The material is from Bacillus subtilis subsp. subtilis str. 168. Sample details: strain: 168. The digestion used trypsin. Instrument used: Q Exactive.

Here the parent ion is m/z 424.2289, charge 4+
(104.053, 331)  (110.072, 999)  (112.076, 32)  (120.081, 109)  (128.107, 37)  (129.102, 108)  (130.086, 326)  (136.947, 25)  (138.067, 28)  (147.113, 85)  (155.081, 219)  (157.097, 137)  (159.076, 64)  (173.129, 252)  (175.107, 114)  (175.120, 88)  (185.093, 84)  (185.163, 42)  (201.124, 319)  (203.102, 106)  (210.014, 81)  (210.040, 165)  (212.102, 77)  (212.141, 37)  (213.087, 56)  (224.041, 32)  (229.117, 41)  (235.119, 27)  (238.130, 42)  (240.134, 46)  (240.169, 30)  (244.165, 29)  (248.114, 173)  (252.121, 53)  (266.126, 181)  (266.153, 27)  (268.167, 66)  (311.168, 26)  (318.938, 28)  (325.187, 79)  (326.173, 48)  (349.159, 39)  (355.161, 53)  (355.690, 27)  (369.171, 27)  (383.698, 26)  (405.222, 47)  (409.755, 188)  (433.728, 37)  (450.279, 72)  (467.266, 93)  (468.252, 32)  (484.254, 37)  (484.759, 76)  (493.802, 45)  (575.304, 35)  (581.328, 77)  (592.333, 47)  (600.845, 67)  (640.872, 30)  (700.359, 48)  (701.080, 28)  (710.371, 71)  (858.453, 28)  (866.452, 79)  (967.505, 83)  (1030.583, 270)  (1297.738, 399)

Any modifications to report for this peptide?
No reportable modification.

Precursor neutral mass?
Take the m/z, subtract 1.00728, multiply what remains by 4, and you get 1692.886 Da.

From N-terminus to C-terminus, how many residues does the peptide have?
Peptide length = 16 residues.

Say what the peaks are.
  175.120 y1 +R
  130.086 y3+++ +GR
  592.333 y5 +GF
  409.755 y7++ +LL
  467.266 y8++ +D
  1030.583 y9 +P
  600.845 y11++ +GL
  1297.738 y12 +P
  575.304 y5-NH3
  155.081 PG internal
  185.093 PD-CO internal
  201.124 DL-CO internal
  213.087 PD internal
  229.117 DL internal
  235.119 HP internal
  266.126 GAH internal
  268.167 PGL internal
  326.173 LPD internal
  104.053 immonium M
  110.072 immonium H
  120.081 immonium F

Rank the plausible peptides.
{"MGAHPGLPDLLGFGRR": "very high, 99%"}